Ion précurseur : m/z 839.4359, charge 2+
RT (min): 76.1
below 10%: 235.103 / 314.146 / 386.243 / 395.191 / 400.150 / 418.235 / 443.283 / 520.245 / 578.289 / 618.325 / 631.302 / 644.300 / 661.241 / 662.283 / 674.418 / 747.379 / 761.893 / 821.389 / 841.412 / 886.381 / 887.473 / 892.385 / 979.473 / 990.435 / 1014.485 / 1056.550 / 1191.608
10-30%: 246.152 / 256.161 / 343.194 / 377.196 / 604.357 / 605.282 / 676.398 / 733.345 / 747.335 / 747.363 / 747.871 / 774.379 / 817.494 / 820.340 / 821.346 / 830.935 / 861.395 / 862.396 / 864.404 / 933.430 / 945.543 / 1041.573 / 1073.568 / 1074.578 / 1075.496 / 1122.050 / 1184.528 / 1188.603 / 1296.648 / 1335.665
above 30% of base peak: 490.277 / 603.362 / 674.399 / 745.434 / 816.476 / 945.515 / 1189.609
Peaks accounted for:
ion	m/z
y2	246.152
b3	256.161
b4	343.194
y3	377.196
y4	490.277
y5	603.362
b6	605.282
y6	674.399
b7	733.345
y7	745.434
y14^2	747.379
y15-17^2	774.379
y8	816.476
prec-17^2	830.935
b8	862.396
b9	933.430
y9	945.515
y10-17	1056.550
y10	1073.568
b11	1075.496
b12	1188.603
b12 iso1	1189.609
y12	1335.665
Match: IAASFDQEAAAILMAR
Confidence in the match: 0.99
Also possible: none close
Modifications: none; Chemical formula: C73H120N20O23S; Cleavages seen: 12 of 15; Protein: Protein transport protein Sec23A (SEC23A, Q15436); Location: 513-528; Protein's organism: Homo sapiens; Measured neutral mass: 1676.857 Da; Specificity: one end was not made by the enzyme; Order taken from the database: I1-A2, F5-D6, A15-R16

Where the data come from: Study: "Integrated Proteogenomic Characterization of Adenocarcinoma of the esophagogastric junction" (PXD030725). This sample is of Homo sapiens origin. The digesting enzyme was trypsin. What were the spectra measured on? autoflex.